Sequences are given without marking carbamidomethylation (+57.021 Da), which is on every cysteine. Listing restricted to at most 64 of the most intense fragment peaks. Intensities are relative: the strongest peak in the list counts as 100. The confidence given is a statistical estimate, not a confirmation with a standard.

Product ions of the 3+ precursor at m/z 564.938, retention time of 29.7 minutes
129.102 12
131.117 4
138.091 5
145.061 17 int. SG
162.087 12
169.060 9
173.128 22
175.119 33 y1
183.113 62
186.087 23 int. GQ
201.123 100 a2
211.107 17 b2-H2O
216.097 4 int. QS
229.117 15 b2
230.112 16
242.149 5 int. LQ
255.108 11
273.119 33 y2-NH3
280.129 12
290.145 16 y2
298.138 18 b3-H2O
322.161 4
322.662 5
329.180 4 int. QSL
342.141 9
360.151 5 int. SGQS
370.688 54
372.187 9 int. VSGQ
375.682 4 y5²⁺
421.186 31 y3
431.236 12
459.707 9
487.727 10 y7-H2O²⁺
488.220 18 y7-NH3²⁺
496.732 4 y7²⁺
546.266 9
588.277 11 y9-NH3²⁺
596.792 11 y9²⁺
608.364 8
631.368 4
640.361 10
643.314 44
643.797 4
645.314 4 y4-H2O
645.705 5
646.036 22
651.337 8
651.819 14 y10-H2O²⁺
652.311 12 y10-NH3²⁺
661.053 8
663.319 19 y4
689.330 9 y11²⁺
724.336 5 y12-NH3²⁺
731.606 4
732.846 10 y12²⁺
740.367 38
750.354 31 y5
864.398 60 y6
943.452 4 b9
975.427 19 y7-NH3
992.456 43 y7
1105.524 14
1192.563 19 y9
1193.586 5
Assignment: EVSGQSLQNSK[+114.0429]MDR
Confidence in the match: 99%
Chemical formula: C66H113N23O27S; Calculated monoisotopic mass: 1691.7897 Da; Intensity explained: 59%; Bonds covered: 10 of 13; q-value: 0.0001; From protein: Sharpin (Sharpin, Q91WA6); Precursor neutral mass: 1691.792 Da; Stretches of unproven order: E1-V2, G4-Q5, S6-L7

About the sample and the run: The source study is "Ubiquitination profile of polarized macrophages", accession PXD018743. The sample originates from Mus musculus. Recorded for this sample: material: macrophages; treatment: lipopolysaccharide; extract: K-ε-GG ubiquitin remnant peptide enrichment. Proteins were subjected to digestion with trypsin. Fragmentation by HCD; spectra measured on Q Exactive.